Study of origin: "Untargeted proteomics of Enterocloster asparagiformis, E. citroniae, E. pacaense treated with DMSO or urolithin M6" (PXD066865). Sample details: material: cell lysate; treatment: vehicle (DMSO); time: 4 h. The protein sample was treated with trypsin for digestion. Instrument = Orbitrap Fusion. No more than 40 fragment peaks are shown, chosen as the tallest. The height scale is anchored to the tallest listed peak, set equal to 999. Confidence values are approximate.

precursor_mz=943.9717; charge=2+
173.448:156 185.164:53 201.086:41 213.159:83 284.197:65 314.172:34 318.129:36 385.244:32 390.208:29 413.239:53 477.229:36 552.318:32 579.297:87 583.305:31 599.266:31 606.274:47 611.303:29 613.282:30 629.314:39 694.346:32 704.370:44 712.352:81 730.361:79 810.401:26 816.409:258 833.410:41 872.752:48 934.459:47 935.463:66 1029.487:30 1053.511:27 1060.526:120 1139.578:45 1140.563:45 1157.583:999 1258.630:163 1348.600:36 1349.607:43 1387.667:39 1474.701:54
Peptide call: VLAESETPPFPIEENSK
How sure: firm, 99%
Modified residues: none
Monoisotopic mass: 1885.9309 Da
Intensity explained: 81%
Bond coverage: 10 of 16
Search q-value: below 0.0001
Assigned peaks: y4 (477.229), y5 (606.274), y7 (816.409), y9 (1060.526), y10 (1157.583), y10++ (579.297), y11 (1258.630), y12 (1387.667), y12++ (694.346), y13 (1474.701), b2 (213.159), b3 (284.197), b4 (413.239), b6 (629.314), b7 (730.361), y10-H2O (1139.578), y10-NH3 (1140.563), b6-H2O (611.303), b7-H2O (712.352), a2 (185.164), a4 (385.244), p-NH3++ (935.463), internal AE (201.086), internal LAE (314.172), internal SET (318.129), internal PPFPI (552.318)
Probable second peptide in the scan: YDKLLNLKVDYIGGDGQTESNITNR/3 at m/z 942.81, with y3 (390.208), y6 (704.370), y7 (833.410), y8 (934.459), y13 (1348.600)